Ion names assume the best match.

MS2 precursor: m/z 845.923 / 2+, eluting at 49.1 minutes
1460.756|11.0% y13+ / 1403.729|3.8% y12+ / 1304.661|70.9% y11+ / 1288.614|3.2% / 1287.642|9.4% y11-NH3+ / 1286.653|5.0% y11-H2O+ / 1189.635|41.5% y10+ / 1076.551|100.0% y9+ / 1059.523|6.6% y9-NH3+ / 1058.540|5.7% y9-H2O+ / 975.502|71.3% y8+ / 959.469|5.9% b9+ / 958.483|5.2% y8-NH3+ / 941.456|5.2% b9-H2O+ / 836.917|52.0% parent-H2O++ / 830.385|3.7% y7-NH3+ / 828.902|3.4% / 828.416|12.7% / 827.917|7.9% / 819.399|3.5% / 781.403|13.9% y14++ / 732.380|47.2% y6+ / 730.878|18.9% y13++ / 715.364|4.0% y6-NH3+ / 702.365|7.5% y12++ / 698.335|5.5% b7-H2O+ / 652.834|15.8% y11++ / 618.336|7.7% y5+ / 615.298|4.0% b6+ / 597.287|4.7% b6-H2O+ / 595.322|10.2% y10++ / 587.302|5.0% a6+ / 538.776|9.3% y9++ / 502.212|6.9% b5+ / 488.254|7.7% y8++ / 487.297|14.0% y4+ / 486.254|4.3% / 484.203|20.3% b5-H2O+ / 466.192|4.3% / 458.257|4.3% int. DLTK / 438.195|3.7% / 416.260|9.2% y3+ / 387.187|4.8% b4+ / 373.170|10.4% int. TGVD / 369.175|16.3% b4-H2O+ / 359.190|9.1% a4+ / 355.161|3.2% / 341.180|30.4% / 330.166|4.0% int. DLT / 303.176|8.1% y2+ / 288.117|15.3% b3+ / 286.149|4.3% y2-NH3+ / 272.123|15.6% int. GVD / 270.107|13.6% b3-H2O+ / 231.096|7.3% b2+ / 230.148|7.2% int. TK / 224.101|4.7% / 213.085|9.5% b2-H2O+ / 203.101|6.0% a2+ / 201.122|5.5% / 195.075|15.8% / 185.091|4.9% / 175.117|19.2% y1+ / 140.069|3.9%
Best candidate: ETGVDLTKDNMALQR
How sure: almost certain
Chemical formula: C69H119N21O26S; Calculated mass: 1689.8356 Da; Share of listed intensity explained: 87%; Backbone bonds with an ion: 13 of 14; Protein: Stress-70 protein, mitochondrial (HSPA9, P38646); Residues: 293-307; Organism: Homo sapiens

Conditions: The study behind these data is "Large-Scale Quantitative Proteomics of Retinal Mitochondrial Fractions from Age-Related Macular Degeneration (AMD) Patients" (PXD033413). Sample from Homo sapiens. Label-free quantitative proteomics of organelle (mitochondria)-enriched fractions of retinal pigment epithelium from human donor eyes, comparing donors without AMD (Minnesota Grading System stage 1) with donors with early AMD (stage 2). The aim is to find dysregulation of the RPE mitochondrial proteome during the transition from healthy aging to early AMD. Sample conditions: material: retinal pigment epithelium, organelle-enriched fraction; clinical group: early AMD (Minnesota Grading System stage 2). The protease here was trypsin. Spectra from Orbitrap Fusion Lumos.